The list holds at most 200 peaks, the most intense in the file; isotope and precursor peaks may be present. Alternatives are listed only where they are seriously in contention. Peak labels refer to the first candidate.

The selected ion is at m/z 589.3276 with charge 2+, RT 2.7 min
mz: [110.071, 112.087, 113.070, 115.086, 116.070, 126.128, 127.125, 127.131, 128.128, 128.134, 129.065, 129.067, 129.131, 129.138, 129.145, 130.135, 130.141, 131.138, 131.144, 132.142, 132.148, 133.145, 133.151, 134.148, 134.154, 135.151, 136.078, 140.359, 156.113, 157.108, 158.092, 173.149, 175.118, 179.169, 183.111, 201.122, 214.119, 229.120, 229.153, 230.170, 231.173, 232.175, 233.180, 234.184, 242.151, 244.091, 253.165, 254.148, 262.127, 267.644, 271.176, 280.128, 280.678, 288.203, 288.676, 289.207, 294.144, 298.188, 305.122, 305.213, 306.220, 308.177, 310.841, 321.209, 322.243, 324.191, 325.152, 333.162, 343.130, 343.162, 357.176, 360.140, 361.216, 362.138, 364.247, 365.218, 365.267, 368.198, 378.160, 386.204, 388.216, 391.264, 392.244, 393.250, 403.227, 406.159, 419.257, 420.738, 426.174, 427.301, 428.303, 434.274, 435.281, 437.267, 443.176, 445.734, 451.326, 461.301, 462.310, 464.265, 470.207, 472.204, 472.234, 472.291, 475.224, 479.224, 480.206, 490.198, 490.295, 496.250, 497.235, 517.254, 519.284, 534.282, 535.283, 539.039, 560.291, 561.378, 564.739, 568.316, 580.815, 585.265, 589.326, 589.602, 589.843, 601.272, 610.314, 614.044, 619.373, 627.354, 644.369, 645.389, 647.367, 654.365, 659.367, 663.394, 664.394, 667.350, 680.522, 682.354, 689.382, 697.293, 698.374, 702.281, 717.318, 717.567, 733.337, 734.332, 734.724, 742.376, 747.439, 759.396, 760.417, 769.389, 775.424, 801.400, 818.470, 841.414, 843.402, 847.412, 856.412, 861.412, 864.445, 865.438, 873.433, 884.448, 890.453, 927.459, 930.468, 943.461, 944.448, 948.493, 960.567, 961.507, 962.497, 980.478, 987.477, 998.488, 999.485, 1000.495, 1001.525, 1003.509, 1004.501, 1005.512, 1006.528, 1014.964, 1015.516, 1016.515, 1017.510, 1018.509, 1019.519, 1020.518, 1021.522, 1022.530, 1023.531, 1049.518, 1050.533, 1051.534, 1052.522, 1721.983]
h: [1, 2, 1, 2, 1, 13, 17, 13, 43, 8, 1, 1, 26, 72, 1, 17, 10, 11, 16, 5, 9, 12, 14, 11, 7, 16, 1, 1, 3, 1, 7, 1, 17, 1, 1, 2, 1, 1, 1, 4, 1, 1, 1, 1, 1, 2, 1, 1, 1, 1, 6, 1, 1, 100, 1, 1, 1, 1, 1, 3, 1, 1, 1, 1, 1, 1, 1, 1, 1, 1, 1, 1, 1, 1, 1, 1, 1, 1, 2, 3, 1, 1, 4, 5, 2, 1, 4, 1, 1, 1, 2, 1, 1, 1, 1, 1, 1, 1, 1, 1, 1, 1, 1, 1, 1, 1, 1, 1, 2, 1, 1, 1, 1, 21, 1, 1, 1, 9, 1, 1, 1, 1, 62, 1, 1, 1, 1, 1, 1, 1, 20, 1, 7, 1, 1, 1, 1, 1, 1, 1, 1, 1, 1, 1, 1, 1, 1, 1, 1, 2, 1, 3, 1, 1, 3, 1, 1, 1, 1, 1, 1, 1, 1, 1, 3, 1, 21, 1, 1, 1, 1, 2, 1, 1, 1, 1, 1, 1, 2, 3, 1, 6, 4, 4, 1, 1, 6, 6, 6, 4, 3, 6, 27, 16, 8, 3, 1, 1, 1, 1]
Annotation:
175.118: y1+ +R
288.203: y2+ +L
403.227: y3+ +D
644.369: y5+ +LQ
759.396: y6+ +D
419.257: b1+ +[TMTpro]-N
534.282: b2+ +D
647.367: b3+ +L
775.424: b4+ +Q
890.453: b5+ +D
157.108: y1-H2O+
158.092: y1-NH3+
271.176: y2-NH3+
386.204: y3-NH3+
742.376: y6-NH3+
517.254: b2-NH3+
873.433: b5-NH3+
391.264: a1+
619.373: a3+
580.815: p-NH3++
589.326: p++
201.122: int DL-CO
229.120: int DL
242.151: int LQ
244.091: int QD
357.176: int DLQ
472.204: int DLQD
112.087: imm(R-NH3)
305.213: tag ion
126.128: reporter ion
127.125: reporter ion
127.131: reporter ion
128.128: reporter ion
128.134: reporter ion
129.131: reporter ion
129.138: reporter ion
129.145: reporter ion
130.135: reporter ion
130.141: reporter ion
131.138: reporter ion
131.144: reporter ion
132.142: reporter ion
132.148: reporter ion
133.145: reporter ion
133.151: reporter ion
134.148: reporter ion
134.154: reporter ion
135.151: reporter ion
289.207: y2+ isotope
535.283: b2+ isotope
Interpretation: [TMTpro]-NDLQDLR
How sure: high
Modified residues: a TMTpro tag on the N-terminus
Calculated mass: 1176.6423 Da
Intensity explained: 73%
Cleavages seen: 6 of 6
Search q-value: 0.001
Peptide ends: one end was not made by the enzyme
Residues the ladder does not order: none

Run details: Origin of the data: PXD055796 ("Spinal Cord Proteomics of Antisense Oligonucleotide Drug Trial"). Species: Homo sapiens. Sample conditions: run type: fraction series; material: spinal cord tissue; extract: high-pH reversed-phase peptide fraction; fraction: 43. Enzyme used for proteolysis: trypsin. Peptides were fragmented with HCD and the spectra were recorded on Orbitrap Astral.